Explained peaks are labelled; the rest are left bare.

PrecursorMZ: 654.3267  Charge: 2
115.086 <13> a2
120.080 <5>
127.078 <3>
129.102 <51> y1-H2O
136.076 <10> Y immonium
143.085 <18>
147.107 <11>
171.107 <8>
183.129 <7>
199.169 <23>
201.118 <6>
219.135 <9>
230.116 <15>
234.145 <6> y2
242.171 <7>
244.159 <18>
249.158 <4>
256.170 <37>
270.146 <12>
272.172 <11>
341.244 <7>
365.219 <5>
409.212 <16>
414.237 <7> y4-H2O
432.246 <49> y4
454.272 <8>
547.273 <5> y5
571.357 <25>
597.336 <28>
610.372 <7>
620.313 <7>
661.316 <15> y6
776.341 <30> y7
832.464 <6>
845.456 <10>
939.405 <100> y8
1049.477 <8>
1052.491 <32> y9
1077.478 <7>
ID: AALIYDNDPTSK (confidence 99%)
Modifications: none; Intensity explained: 49%; Bond coverage: 7 of 11; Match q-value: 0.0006; Residues the ladder does not order: A1-L3, P9-T10, S11-K12

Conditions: Digest: trypsin.